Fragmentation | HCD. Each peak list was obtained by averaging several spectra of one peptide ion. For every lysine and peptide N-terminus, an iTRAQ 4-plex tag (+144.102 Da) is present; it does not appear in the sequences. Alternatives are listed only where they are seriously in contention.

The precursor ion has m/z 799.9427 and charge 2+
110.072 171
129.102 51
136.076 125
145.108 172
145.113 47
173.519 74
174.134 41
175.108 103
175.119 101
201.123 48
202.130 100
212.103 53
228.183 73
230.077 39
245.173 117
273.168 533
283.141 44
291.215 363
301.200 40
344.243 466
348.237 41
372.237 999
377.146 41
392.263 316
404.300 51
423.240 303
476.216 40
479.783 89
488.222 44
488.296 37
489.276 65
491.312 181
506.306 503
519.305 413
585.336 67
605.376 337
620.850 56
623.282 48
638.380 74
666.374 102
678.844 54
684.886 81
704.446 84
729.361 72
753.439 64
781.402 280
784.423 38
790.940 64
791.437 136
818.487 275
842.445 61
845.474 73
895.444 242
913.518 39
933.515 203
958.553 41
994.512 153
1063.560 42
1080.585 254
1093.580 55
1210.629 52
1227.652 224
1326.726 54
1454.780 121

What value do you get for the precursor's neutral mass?
Mass (neutral) 1597.871 Da, computed as (m/z − 1.00728) × 2.

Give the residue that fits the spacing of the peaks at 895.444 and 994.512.
Gap 99.068: valine (V), residue mass 99.068.

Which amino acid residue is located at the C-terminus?
Lysine, K.

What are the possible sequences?
GAVFFDNVVNTK [confident, 99%]

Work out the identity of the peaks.
291.22	y1
392.26	y2
506.31	y3
605.38	y4
704.45	y5
818.49	y6
933.52	y7
1080.59	y8
1227.65	y9
1326.73	y10
202.13	b1
273.17	b2
372.24	b3
519.31	b4
666.37	b5
781.40	b6
895.44	b7
994.51	b8
1093.58	b9
488.30	y3-H2O
489.28	y3-NH3
1063.56	y8-NH3
1210.63	y9-NH3
174.13	a1
245.17	a2
344.24	a3
491.31	a4
638.38	a5
790.94	p-H2O++
791.44	p-NH3++
230.08	int(DN)
377.15	int(FDN)
476.22	int(FDNV)
145.11	intact tag

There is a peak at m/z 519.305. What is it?
The ion b4 gives the peak at m/z 519.305; it corresponds to the first 4 residues (GAVF), charge 1+.

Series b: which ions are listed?
b1, b2, b3, b4, b5, b6, b7, b8 and b9.

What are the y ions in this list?
y1, y2, y3, y4, y5, y6, y7, y8, y9 and y10.